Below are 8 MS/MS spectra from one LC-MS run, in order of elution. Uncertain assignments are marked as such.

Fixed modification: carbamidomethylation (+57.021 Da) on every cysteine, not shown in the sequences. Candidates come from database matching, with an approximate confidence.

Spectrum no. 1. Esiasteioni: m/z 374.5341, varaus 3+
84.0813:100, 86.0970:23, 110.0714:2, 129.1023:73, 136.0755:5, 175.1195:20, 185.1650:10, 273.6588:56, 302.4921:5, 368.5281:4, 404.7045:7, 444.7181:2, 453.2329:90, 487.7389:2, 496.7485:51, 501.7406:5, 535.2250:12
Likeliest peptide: KSPFDSGARR as its M+1 isotope
Reliability: almost certain
Other contenders: nothing close
Explained peaks: y1 (175.1195) | y5 2+ (273.6588) | y7 2+ (404.7045) | y8 2+ (453.2329) | y8 3+ (302.4921) | y9 2+ (496.7485) | y8-NH3 2+ (444.7181) | y9-H2O 2+ (487.7389) | precursor-NH3 3+ (368.5281) | imm. K-NH3 (84.0813)

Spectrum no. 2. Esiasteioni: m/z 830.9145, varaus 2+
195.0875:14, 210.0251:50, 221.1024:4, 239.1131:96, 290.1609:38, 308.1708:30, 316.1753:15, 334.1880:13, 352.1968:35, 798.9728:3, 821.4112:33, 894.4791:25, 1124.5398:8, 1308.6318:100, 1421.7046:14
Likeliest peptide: HTIPSPLSDTTSFEK as its M+1 isotope
Reliability: about even
Other contenders: nothing close
Explained peaks: y10 (1124.5398) | y12 (1308.6318) | y13 (1421.7046) | b2 (239.1131) | b3 (352.1968) | b2-H2O (221.1024) | b3-H2O (334.1880) | precursor-H2O 2+ (821.4112)

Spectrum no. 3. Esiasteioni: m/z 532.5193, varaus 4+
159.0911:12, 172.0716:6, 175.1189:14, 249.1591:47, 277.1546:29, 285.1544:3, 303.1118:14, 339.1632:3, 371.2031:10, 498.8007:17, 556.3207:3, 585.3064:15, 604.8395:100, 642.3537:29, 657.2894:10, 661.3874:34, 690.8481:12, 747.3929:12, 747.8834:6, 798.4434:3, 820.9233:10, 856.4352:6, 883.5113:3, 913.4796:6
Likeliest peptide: MGNLAFLGSHSVN[Deamidated]GVSALHSK
Reliability: highly likely
Other contenders: nothing close
Explained peaks: y3 (371.2031) | y6 (642.3537) | y8 (798.4434) | y9 (913.4796) | y14 2+ (690.8481) | y16 2+ (820.9233) | y17 2+ (856.4352) | b3 (303.1118) | b7 (747.3929) | internal GNL (285.1544)

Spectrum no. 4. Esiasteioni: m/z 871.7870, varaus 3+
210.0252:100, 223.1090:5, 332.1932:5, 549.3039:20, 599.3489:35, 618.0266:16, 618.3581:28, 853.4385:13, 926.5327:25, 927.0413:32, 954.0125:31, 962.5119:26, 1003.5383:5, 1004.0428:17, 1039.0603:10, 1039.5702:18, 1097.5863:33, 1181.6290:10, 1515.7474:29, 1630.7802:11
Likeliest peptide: YSN[Deamidated]GLAVGWREPIAPTTAQPAVAKN as its M+1 isotope
Reliability: highly likely
Other contenders: nothing close
Explained peaks: y3 (332.1932) | y6 (599.3489) | y11 (1097.5863) | y11 2+ (549.3039) | y18 2+ (954.0125) | y19 2+ (1003.5383) | y20 2+ (1039.0603) | y23 2+ (1181.6290) | b14 (1515.7474) | a2 (223.1090) | y19 2+ M+1 (1004.0428) | y20 2+ M+1 (1039.5702)

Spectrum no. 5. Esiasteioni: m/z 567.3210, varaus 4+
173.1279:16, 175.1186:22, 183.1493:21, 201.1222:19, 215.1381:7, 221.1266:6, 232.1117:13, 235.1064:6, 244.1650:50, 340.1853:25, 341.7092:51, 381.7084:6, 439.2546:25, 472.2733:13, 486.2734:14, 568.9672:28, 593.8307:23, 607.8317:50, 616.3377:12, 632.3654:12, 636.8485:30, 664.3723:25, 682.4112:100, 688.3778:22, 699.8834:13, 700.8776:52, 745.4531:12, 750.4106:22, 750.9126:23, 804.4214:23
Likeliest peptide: TKVKNQVMDGLLAANPIEVPK as its M+1 isotope
Reliability: highly likely
Other contenders: nothing close
Explained peaks: y2 (244.1650) | y4 (472.2733) | y6 (682.4112) | y6 2+ (341.7092) | b11 2+ (607.8317) | b12 2+ (664.3723) | b13 2+ (699.8834) | internal PIE (340.1853) | internal PIEV (439.2546)

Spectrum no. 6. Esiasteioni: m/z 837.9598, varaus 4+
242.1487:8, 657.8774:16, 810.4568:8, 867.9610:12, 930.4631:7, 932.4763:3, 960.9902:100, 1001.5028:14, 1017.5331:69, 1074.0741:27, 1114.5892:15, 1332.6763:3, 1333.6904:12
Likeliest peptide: ALLAHLKDNPQLLGEDSALMTTASTQALLRR as its M+1 isotope
Reliability: about even
Other contenders: nothing close
Explained peaks: y16 2+ (867.9610) | y17 2+ (932.4763) | y18 2+ (960.9902) | y19 2+ (1017.5331) | y20 2+ (1074.0741) | b12 2+ (657.8774) | internal QL (242.1487)

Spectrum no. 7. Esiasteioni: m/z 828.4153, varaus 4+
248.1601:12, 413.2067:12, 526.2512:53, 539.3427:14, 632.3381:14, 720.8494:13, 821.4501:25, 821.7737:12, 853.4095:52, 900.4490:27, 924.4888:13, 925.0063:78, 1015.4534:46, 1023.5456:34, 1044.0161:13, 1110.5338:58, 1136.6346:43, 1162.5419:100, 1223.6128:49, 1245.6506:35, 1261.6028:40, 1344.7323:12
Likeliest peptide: KYYANVNWALPISDNQGLVFDFNIYDTK as its M+2 isotope
Reliability: highly likely
Other contenders: nothing close
Explained peaks: y2 (248.1601) | y4 (526.2512) | y7 (900.4490) | y8 (1015.4534) | y9 (1162.5419) | y10 (1261.6028) | b7 (853.4095) | b9 (1110.5338) | b10 (1223.6128)

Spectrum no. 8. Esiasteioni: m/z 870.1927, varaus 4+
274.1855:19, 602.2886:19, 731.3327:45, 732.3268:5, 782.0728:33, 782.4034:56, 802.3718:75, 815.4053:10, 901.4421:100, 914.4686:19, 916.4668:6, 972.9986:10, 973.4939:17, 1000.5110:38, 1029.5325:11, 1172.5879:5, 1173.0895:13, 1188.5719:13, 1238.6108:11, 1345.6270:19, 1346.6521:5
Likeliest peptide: LMRDEGLVTSNEPFKNLLTQGMVVAETYYR as its M+3 isotope
Reliability: more likely than not
Other contenders: LMRDEGLVTSNEPFKN[Deamidated]LLTQGMVVAETYYR as its M+2 isotope [less likely]; LMRDEGLVTSNEPFKNLLTQ[Deamidated]GMVVAETYYR as its M+2 isotope [less likely]
A deamidated peptide is hard to tell from a heavier isotope of the unmodified one.
Explained peaks (top candidate): y4 (602.2886) | y5 (731.3327) | y6 (802.3718) | y7 (901.4421) | y8 (1000.5110) | y10 (1188.5719) | b7 (815.4053) | b8 (914.4686) | b12 (1345.6270) | b16 2+ (916.4668) | b17 2+ (972.9986) | b18 2+ (1029.5325) | b21 2+ (1172.5879) | b21 3+ (782.0728) | b21 3+ M+1 (782.4034) | b17 2+ M+1 (973.4939) | b21 2+ M+1 (1173.0895)

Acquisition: Source species: Pseudomonas putida KT2440. Experimental condition: strain: PaW85 (KT2440 isogenic); material: whole cells; genotype: wild type; medium: M9 glucose + casamino acids; time: mid-log phase. Proteins were digested with trypsin. Spectra were acquired on LTQ Orbitrap XL.